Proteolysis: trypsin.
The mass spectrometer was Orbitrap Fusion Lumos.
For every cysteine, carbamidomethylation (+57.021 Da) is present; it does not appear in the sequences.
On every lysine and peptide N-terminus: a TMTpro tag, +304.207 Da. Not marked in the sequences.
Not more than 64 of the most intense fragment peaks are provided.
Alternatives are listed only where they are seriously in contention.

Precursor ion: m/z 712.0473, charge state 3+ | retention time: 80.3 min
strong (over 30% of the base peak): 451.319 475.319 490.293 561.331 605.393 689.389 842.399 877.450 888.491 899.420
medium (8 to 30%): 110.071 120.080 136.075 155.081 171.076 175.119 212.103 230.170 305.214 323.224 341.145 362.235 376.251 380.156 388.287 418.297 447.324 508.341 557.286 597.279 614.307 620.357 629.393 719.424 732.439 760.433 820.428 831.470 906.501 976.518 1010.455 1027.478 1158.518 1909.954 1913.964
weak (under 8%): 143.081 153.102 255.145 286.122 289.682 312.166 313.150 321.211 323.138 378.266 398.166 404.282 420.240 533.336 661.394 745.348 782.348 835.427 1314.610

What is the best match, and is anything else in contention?
GIPGMAGPGGEPGM[Oxidation]PGK, confident, 99%

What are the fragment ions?
451.319 y1 | 508.341 y2 | 605.393 y3 | 906.501 y6 | 362.235 b1 | 475.319 b2 | 629.393 b4 | 760.433 b5 | 831.470 b6 | 888.491 b7 | 447.324 a2 | 732.439 a5 | 212.103 int. GPG | 286.122 int. PGM | 341.145 int. PGGE | 305.214 intact tag

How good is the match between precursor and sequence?
The error is -0.3 ppm, given a calculated m/z of 712.0475.

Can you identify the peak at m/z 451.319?
m/z 451.319 is due to y1, that is, the last residue (K), charge 1+.

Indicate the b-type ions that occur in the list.
b1, b2, b4, b5, b6 and b7.